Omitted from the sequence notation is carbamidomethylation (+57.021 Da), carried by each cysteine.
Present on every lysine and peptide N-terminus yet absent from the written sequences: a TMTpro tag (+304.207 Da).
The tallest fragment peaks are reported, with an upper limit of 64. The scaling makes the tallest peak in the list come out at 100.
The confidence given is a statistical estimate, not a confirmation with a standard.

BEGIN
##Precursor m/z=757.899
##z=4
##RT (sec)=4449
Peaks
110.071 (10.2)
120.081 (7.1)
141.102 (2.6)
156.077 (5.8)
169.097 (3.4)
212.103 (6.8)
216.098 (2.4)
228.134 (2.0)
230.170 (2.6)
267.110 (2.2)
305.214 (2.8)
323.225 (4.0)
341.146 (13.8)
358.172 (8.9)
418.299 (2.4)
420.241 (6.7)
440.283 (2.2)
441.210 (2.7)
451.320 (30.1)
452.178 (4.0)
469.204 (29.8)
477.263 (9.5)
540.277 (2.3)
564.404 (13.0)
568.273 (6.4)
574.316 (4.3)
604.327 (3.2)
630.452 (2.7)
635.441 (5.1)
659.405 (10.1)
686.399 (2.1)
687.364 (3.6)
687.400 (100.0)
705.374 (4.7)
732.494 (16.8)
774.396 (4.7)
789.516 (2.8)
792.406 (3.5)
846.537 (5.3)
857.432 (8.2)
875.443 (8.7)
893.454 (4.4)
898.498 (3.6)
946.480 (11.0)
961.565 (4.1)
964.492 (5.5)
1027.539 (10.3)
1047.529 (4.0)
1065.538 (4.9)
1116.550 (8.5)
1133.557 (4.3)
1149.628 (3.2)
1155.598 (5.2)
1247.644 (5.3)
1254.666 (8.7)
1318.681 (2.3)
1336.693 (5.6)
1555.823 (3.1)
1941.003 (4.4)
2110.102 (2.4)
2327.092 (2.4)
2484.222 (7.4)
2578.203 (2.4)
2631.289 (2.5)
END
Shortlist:
1) DPSTSTATSLAINTSQGMDGGPAIK: 99%
Modified residues: only the fixed ones; Elemental formula: C115[13C]14H216N30[15N]4O46S; Theoretical neutral mass: 3027.5680 Da; Bond coverage: 16 of 24; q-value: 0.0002; Species: Rattus norvegicus; Precursor neutral mass: 3027.567 Da
Peak assignments:
  451.320 y1
  564.404 y2
  635.441 y3
  732.494 y4
  789.516 y5
  846.537 y6
  961.565 y7
  1149.628 y9
  420.241 b1
  604.327 b3
  705.374 b4
  792.406 b5
  893.454 b6
  964.492 b7
  1065.538 b8
  1336.693 b11
  687.364 b4-H2O
  774.396 b5-H2O
  875.443 b6-H2O
  946.480 b7-H2O
  1047.529 b8-H2O
  1247.644 b10-H2O
  1318.681 b11-H2O
  212.103 internal GGP
  305.214 cleaved tag

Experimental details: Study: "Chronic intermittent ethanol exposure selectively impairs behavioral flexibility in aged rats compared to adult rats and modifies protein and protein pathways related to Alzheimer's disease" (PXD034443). The biological material was derived from Rattus norvegicus. Sample details: material: hippocampus; time: aged (70 weeks old at start); tmt mix: ethanol gavage and water gavage rats; fraction: 24. Digestion: trypsin. Instrument: Q Exactive HF.